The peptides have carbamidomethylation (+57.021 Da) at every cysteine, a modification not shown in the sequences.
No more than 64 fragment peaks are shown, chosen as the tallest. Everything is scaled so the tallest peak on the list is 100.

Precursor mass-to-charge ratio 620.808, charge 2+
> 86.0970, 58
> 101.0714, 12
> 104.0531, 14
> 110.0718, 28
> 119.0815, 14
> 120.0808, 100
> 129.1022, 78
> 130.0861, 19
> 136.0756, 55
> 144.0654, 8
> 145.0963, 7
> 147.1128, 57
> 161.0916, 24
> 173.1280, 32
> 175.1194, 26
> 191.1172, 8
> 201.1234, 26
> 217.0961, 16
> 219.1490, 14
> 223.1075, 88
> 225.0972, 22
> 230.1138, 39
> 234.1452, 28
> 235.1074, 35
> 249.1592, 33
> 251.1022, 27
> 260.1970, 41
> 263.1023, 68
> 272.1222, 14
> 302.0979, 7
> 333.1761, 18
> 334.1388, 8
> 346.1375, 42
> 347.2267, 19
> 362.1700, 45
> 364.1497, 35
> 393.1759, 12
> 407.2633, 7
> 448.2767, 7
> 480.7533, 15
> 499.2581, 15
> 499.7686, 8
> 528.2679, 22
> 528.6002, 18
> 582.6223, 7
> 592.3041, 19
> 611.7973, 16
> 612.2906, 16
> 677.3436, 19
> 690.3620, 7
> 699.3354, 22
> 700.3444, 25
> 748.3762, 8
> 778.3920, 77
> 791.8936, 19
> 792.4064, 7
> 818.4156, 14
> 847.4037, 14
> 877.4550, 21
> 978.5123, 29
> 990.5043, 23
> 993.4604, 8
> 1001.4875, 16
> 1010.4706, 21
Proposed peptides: {"FDTVTSENISK": "99%"}
Modifications: none
Molecular formula: C53H85N13O21
Theoretical neutral mass: 1239.5983 Da
Explained intensity: 44%
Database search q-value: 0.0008
From protein: Titin (PSYICH_LOCUS14987, A0A9P0DEZ1)
Residues: 416-426
Species: Psylliodes chrysocephalus
Neutral mass: 1239.601 Da
Peaks accounted for: [(147.1128, "y1 +K"), (234.1452, "y2 +S"), (347.2267, "y3 +I"), (677.3436, "y6 +SEN"), (778.3920, "y7 +T"), (877.4550, "y8 +V"), (978.5123, "y9 +T"), (263.1023, "b2 +FD"), (364.1497, "b3 +T"), (129.1022, "y1-H2O"), (130.0861, "y1-NH3"), (480.7533, "y9-H2O++"), (346.1375, "b3-H2O"), (235.1074, "a2"), (611.7973, "precursor-H2O++"), (612.2906, "precursor-NH3++"), (86.0970, "imm. L/I"), (120.0808, "imm. F")]

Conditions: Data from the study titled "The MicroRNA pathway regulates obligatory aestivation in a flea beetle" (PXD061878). The sample derives from Psylliodes chrysocephalus. Sample conditions: material: whole body, adult females (pool of 4). Proteins were digested with trypsin. Mass spectrometer: Q Exactive. Fragmentation method: HCD.